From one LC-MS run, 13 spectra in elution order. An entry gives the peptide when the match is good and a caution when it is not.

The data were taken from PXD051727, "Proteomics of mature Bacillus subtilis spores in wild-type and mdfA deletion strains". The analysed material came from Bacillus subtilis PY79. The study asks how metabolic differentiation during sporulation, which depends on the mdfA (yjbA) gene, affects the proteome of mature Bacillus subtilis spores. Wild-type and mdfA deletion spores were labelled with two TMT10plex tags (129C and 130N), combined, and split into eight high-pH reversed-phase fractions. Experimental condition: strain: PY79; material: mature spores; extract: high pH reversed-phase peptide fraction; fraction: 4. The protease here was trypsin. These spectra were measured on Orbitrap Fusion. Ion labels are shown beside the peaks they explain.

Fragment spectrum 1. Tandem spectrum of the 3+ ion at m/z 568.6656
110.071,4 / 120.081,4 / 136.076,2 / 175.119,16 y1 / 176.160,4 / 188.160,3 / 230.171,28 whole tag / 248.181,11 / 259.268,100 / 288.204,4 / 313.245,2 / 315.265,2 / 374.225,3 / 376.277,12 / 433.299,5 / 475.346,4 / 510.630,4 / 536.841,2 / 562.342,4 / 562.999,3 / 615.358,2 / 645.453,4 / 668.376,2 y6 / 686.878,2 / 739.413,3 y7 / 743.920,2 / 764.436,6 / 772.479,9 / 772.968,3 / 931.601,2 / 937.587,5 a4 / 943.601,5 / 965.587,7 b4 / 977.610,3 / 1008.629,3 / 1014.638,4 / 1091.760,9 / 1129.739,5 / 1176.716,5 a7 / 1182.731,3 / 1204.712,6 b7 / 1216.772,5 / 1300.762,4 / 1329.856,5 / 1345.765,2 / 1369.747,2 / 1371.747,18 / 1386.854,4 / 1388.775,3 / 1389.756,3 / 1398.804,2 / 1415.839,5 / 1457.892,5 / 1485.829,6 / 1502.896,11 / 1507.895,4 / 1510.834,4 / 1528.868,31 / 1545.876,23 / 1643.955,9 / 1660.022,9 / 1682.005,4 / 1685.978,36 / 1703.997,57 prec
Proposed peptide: (tmt)-NK(tmt)LEAPAPIDR with a sodium ion in place of a proton (+21.982 Da); the site is not settled (prob. 30%) / none of these (prob. 70%)
Neutral mass: 1702.975 Da

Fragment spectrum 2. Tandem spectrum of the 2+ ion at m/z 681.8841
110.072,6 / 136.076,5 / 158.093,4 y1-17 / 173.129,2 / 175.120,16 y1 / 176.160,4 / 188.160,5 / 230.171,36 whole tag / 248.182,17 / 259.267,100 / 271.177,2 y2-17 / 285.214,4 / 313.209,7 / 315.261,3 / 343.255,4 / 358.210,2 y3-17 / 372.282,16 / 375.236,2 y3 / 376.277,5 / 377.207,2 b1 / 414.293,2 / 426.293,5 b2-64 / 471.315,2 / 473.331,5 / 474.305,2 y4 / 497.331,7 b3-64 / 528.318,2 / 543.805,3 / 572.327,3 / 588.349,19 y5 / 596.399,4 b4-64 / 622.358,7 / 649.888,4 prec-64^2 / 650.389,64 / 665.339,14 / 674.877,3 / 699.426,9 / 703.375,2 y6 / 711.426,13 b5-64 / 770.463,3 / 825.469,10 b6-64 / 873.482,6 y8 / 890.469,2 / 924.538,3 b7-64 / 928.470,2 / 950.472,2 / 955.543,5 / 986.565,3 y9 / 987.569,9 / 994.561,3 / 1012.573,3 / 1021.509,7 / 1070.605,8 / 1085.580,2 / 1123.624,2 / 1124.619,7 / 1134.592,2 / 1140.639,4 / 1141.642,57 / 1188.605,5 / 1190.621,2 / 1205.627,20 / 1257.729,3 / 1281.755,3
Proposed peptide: (tmt)-M(ox)IAVN(deam)NVSLR (prob. 90%)
Modifications: a TMT 6/10/11-plex tag on the N-terminus, oxidation on M1 and deamidation on N5 | Neutral mass: 1361.754 Da

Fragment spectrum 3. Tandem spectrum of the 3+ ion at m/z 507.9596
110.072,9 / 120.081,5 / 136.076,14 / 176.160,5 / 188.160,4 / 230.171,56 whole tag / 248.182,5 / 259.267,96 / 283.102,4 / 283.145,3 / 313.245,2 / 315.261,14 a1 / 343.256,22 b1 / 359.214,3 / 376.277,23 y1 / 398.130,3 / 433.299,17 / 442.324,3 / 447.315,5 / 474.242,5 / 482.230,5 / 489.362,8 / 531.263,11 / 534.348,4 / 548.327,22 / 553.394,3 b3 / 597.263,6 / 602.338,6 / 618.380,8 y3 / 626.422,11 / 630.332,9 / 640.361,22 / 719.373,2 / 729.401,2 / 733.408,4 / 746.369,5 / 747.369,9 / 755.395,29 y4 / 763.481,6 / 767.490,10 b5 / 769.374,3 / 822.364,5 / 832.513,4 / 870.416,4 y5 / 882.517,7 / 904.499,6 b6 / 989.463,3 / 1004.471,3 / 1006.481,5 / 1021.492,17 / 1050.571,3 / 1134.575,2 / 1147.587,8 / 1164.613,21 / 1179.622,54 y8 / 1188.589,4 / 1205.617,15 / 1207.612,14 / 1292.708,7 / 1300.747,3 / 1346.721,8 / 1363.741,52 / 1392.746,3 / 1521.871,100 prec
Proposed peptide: (tmt)-LPLVDDQNK(tmt) plus a sodium ion in place of a proton (+21.982 Da), site not determined (prob. 90%)
Neutral mass: 1520.857 Da

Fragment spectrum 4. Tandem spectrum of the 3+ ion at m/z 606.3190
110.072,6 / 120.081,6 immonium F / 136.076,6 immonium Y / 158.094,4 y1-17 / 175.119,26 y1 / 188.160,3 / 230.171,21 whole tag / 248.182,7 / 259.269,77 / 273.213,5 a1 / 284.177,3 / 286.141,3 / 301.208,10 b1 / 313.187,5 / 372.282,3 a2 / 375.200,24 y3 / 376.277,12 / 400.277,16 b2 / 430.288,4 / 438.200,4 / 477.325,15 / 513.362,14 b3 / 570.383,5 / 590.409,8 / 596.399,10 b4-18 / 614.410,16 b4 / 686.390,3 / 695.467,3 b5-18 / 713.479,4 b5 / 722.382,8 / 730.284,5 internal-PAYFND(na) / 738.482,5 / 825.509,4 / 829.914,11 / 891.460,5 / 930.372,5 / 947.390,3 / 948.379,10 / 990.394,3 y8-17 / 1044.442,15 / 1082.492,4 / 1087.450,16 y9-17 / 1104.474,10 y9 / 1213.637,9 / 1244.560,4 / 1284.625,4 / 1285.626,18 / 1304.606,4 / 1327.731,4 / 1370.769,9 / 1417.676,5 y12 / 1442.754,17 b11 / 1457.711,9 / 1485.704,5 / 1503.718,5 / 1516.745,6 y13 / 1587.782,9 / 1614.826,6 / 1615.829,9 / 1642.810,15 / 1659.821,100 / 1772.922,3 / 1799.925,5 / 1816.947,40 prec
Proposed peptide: (tmt)-AVITVPAYFNDAER and a sodium ion in place of a proton (+21.982 Da), position not fixed by the fragments (prob. 90%)
Neutral mass: 1815.935 Da

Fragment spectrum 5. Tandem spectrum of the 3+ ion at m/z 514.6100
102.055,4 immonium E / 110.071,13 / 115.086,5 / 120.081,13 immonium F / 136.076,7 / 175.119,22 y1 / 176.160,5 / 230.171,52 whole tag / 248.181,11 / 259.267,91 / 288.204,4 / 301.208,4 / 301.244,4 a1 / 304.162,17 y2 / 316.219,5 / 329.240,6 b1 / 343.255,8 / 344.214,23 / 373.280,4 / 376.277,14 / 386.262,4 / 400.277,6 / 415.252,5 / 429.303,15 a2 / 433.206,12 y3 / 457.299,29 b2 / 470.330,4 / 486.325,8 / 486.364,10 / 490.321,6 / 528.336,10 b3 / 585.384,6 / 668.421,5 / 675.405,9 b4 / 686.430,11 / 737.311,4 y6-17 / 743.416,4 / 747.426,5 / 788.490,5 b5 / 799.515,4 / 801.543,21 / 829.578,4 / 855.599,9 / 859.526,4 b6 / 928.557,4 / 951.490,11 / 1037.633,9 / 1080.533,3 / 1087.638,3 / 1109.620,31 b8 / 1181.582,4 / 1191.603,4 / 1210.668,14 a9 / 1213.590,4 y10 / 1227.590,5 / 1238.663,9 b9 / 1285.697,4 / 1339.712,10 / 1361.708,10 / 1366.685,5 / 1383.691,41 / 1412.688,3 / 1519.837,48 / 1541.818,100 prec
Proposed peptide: (tmt)-VQAFLALDEER plus a sodium ion in place of a proton (+21.982 Da), site not determined (prob. 90%)
Neutral mass: 1540.808 Da

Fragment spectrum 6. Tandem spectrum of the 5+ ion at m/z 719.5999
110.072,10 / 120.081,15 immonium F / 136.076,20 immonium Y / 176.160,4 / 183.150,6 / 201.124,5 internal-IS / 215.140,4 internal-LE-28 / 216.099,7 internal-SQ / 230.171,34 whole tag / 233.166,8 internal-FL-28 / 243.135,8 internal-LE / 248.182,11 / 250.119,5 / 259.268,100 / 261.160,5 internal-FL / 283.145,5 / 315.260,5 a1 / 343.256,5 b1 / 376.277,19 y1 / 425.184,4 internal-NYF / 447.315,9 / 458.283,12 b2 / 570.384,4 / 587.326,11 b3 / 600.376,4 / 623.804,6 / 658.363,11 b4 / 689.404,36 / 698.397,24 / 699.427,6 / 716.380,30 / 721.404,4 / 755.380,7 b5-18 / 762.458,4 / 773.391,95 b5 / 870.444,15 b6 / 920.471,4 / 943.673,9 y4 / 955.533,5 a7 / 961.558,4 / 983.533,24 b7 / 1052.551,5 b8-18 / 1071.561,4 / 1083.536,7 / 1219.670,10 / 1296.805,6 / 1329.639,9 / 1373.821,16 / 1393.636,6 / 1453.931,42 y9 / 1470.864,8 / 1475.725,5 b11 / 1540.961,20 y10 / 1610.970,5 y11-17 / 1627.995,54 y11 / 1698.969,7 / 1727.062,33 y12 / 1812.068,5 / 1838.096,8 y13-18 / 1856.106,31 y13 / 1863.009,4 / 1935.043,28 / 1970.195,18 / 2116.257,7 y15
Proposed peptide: (tmt)-LDEADPISQNYFLEVSSPGAERPLK(tmt)K(tmt) isolated at M+3 (prob. 95%)
Modifications: a TMT 6/10/11-plex tag on the N-terminus, a TMT 6/10/11-plex tag on K25 and a TMT 6/10/11-plex tag on K26 | Neutral mass: 3592.963 Da (M+3 peak)

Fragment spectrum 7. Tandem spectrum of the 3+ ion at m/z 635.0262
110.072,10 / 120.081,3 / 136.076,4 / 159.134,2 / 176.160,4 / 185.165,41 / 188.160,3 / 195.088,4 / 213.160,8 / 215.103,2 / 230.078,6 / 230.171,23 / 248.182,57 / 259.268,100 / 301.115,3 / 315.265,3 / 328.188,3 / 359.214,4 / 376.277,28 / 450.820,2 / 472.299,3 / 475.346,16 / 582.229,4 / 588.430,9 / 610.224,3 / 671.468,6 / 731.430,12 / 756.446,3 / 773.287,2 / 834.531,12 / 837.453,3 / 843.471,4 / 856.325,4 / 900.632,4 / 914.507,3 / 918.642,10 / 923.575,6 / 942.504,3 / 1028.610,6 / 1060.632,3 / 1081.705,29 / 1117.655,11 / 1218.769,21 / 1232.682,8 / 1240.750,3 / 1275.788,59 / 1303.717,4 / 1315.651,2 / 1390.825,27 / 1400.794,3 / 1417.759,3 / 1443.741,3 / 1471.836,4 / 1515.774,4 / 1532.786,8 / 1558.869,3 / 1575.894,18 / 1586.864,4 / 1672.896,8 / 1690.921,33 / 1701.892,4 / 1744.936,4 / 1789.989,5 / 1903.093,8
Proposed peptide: no confident match
Neutral mass: 1902.057 Da

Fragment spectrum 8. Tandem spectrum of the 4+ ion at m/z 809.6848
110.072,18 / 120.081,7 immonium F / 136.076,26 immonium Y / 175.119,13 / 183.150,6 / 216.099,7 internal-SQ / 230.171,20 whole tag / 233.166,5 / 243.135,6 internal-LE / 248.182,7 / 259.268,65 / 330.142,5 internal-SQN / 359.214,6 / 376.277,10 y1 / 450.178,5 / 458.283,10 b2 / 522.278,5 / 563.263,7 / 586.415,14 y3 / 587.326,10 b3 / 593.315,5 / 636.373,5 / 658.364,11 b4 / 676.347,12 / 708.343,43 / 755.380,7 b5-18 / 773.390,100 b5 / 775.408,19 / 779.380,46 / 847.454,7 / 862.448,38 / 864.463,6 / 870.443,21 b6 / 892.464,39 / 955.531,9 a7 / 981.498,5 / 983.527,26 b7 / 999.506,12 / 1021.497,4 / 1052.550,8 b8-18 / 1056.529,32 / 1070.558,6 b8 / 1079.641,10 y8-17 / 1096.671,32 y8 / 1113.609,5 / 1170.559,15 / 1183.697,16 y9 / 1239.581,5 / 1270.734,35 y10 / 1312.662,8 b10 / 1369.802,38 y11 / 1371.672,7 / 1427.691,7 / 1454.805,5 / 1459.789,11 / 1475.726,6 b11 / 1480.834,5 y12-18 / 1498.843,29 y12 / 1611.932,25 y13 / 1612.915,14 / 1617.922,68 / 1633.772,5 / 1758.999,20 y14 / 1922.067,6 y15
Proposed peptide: (tmt)-LDEADPISQNYFLEVSSPGAERPLK(tmt) isolated at M+2 (prob. 99%)
Modifications: a TMT 6/10/11-plex tag on the N-terminus and a TMT 6/10/11-plex tag on K25 | Neutral mass: 3234.710 Da (M+2 peak)

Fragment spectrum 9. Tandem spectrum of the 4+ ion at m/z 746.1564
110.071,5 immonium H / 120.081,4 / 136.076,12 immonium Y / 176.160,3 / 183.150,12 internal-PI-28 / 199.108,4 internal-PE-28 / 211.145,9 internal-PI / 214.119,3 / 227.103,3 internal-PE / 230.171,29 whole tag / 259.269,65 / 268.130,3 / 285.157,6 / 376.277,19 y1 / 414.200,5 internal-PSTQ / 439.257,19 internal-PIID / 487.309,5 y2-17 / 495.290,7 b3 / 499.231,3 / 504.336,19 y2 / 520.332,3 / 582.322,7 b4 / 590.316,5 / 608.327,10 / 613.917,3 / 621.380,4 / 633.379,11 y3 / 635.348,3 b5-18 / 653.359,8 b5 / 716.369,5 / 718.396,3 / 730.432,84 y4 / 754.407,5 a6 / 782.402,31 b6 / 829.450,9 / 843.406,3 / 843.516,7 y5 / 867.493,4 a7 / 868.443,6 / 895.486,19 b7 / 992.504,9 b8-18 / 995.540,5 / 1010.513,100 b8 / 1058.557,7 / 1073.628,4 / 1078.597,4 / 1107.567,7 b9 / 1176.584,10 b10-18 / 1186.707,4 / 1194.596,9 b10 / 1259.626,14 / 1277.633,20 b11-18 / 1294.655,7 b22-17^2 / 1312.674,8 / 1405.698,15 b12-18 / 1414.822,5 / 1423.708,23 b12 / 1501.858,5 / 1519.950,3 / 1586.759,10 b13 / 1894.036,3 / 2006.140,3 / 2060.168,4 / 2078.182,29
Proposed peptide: (tmt)-GAHSAEIDPSTQYPIIDLLPEQK(tmt) isolated at M+1 (prob. 99%)
Modifications: a TMT 6/10/11-plex tag on the N-terminus and a TMT 6/10/11-plex tag on K23 | Neutral mass: 2980.596 Da (M+1 peak)

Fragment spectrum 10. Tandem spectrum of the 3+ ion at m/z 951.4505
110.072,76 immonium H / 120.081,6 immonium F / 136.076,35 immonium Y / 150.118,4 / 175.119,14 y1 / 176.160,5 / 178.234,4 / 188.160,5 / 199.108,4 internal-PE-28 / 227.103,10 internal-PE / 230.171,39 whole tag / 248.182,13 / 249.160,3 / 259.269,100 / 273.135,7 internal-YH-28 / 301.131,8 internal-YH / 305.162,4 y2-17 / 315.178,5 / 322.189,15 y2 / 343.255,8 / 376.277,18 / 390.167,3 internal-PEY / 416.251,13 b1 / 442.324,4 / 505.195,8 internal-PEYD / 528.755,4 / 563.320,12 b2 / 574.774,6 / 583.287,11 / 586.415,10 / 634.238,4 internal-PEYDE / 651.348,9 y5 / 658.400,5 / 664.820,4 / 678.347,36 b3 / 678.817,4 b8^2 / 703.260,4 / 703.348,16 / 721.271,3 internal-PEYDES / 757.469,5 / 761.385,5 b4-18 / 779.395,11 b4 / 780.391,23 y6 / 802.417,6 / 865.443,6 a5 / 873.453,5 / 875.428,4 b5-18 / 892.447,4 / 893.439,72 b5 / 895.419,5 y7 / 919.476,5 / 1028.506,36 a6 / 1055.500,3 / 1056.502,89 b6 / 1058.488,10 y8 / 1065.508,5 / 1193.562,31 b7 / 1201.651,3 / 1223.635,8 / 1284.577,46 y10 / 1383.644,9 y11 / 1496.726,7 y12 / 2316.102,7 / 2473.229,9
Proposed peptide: (tmt)-WFN(deam)TNYHYIVPEYDESIEFR (prob. 99%)
Modifications: a TMT 6/10/11-plex tag on the N-terminus and deamidation on N3 | Neutral mass: 2851.330 Da

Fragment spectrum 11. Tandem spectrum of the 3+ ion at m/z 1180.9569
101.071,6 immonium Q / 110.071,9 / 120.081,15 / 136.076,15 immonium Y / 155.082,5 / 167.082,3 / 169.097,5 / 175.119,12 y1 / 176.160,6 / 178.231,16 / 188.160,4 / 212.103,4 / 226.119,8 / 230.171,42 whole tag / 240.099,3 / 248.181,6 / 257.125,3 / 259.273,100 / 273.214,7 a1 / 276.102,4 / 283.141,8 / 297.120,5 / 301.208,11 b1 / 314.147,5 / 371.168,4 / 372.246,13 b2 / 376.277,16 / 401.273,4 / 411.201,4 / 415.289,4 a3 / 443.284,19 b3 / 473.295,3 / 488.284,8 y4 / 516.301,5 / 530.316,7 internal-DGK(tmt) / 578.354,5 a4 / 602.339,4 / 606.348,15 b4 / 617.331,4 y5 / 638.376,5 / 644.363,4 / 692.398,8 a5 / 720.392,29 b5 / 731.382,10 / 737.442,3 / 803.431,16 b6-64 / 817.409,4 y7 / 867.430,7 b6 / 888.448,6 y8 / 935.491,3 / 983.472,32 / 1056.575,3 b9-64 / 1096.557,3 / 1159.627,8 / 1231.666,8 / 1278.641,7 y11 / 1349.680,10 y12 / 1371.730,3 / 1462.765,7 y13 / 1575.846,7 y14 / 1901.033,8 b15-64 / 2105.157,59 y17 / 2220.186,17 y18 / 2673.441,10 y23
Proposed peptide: (tmt)-AAAYNM(ox)PGVTVDGK(tmt)DILAVYQAAEEAIER isolated at M+1 (prob. 99%)
Modifications: a TMT 6/10/11-plex tag on the N-terminus, oxidation on M6 and a TMT 6/10/11-plex tag on K14 | Neutral mass: 3539.849 Da (M+1 peak)

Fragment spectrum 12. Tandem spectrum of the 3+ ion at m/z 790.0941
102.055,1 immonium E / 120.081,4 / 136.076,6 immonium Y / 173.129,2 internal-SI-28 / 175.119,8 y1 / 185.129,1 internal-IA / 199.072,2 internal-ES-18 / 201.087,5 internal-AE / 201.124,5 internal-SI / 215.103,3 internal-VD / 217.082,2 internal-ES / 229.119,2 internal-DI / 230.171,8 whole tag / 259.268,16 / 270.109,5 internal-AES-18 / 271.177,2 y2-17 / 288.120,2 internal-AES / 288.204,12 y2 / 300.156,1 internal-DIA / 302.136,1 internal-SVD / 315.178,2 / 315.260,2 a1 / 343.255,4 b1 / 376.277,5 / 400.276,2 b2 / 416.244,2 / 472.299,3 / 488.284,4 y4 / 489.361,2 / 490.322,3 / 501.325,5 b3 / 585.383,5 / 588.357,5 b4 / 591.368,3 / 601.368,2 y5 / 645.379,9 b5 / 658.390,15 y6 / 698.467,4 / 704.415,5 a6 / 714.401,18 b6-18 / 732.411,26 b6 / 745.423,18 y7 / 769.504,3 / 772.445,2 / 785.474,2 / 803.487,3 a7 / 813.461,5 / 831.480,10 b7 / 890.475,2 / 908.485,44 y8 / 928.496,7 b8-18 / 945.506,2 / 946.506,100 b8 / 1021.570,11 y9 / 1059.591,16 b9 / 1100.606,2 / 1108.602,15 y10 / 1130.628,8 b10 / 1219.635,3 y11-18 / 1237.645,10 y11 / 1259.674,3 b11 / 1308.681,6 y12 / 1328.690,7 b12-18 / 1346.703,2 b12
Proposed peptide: (tmt)-IGTSGSVDIAESIYSGLAELR isolated at M+1 (prob. 99%)
Modifications: a TMT 6/10/11-plex tag on the N-terminus | Neutral mass: 2367.260 Da (M+1 peak)

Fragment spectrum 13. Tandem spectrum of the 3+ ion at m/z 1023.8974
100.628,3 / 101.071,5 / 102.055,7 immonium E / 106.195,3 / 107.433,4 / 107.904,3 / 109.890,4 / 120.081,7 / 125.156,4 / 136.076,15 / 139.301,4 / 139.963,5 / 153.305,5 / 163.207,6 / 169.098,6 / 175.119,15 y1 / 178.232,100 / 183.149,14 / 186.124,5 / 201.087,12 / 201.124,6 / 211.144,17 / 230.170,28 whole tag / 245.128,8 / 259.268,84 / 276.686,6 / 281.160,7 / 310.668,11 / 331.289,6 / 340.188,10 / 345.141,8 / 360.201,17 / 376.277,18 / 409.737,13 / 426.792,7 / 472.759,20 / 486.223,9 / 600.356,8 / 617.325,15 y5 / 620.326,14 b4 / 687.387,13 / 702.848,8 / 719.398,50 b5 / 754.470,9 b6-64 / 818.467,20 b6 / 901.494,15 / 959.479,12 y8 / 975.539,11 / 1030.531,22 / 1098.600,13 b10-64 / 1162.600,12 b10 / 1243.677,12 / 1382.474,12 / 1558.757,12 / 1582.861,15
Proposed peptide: (tmt)-AM(ox)TAVVSGAEVILPLEGLINIDEEIAR isolated at M+1 (prob. 90%)
Modifications: a TMT 6/10/11-plex tag on the N-terminus and oxidation on M2 | Neutral mass: 3068.670 Da (M+1 peak)